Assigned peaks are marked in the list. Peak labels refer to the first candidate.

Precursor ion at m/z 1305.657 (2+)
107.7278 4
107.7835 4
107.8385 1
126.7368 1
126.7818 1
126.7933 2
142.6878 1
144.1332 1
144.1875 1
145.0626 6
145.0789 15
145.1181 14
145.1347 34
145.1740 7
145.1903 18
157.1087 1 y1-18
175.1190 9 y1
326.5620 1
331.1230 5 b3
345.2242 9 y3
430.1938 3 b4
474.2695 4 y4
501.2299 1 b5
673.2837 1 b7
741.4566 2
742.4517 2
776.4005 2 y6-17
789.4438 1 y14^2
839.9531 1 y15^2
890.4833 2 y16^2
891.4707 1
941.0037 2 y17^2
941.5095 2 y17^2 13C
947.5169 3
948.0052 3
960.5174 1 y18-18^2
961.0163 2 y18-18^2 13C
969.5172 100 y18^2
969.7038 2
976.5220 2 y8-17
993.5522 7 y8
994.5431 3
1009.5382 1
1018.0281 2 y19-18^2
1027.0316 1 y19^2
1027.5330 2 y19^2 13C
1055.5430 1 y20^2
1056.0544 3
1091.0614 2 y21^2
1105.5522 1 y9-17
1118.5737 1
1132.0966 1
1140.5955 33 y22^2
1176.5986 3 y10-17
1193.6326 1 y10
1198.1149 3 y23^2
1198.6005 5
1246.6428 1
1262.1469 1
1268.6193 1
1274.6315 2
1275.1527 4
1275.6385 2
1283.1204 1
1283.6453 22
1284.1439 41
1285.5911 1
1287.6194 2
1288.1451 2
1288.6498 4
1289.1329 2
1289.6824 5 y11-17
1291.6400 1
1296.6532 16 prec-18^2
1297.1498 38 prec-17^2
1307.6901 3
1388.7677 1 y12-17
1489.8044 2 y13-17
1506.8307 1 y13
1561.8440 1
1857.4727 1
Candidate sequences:
1) TNDVAGDGTTTATVLAESIYREGLR (99%)
Modified residues: none
Molecular formula: C109H180N32O42
Calculated mass: 2609.2933 Da
Matched intensity: 53%
Protein match: Chaperonin GroEL (groEL, B2UKV8)
Organism: Akkermansia muciniphila
Measured neutral mass: 2609.299 Da

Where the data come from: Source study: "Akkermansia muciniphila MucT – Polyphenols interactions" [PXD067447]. The specimen is from Akkermansia muciniphila ATCC BAA-835. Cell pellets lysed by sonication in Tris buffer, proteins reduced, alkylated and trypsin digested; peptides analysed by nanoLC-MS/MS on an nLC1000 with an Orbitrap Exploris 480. Sample details: strain: MucT (ATCC BAA-835); material: cells; medium: basal medium; treatment: vehicle control; time: 12 h. The protease here was trypsin. Precursors were fragmented using HCD; instrument: Orbitrap Exploris 480.